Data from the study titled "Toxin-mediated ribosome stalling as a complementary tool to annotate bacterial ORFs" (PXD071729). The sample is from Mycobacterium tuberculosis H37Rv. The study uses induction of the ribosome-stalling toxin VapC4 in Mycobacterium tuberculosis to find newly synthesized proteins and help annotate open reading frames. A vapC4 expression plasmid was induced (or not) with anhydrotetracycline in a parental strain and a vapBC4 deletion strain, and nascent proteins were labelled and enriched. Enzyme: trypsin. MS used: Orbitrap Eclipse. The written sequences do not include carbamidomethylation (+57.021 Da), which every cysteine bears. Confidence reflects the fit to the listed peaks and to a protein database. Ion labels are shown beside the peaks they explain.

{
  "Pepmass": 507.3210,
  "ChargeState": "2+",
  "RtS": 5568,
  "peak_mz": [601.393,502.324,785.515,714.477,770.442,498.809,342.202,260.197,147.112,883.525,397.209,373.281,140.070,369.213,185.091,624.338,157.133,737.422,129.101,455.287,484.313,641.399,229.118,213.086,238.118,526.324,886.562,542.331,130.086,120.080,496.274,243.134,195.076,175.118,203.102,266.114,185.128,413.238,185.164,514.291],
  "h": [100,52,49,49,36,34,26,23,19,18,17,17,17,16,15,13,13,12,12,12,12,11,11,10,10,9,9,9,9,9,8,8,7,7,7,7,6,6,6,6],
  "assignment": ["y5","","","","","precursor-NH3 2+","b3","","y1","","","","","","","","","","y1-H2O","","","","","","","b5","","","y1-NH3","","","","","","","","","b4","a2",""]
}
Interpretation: VIEALKVNK, low / VEIALKVNK, very low
The peaks leave doubt about the order of one residue pair.
Precursor neutral mass: 1012.627 Da
Likely co-fragmented peptide: QTALVELLK [z=2] - y2 at 260.20, y3 at 373.28, y4 at 502.32, y6 at 714.48, y7 at 785.52, y8 at 886.56